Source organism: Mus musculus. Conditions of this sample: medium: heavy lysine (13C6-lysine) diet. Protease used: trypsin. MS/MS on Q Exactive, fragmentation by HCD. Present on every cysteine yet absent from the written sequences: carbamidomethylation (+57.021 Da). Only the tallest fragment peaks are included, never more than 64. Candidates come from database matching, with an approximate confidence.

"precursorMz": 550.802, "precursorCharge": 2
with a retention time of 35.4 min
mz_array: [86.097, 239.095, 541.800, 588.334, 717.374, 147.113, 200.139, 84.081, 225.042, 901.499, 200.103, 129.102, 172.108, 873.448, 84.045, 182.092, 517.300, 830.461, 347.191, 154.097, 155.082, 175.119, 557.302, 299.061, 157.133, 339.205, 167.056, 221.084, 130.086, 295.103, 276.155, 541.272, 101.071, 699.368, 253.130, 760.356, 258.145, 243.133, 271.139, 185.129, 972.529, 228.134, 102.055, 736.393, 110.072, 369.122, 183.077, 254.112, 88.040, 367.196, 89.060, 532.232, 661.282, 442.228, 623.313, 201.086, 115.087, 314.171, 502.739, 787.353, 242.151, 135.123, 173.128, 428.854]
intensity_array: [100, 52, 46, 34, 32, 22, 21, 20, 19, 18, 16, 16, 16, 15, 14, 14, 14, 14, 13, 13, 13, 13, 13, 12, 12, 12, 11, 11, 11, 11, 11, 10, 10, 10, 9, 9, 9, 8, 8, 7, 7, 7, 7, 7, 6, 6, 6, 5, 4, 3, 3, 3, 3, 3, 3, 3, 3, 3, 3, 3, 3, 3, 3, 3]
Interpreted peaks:
147.113 → y1 +K
276.155 → y2 +E
347.191 → y3 +A
517.300 → y5 +GL
588.334 → y6 +A
717.374 → y7 +E
830.461 → y8 +L
901.499 → y9 +A
972.529 → y10 +A
200.103 → b2 +QA
271.139 → b3 +A
129.102 → y1-H2O
130.086 → y1-NH3
258.145 → y2-H2O
699.368 → y7-H2O
182.092 → b2-H2O
183.077 → b2-NH3
253.130 → b3-H2O
254.112 → b3-NH3
367.196 → b4-NH3
623.313 → b7-H2O
736.393 → b8-H2O
101.071 → a1
172.108 → a2
541.800 → parent-H2O++
157.133 → internal AL-CO
185.129 → internal AL
201.086 → internal EA
242.151 → internal AGL
243.133 → internal LE
314.171 → internal ALE
84.045 → immonium E-H2O
84.081 → immonium K-NH3
86.097 → immonium L/I
102.055 → immonium E
Peptide matches:
- QAALEAGLAEK (99%)
Elemental formula: C47H81N13O17; Calculated mass: 1099.5873 Da; Explained intensity: 65%; Bonds covered: 9 of 10; Protein's organism: Mus musculus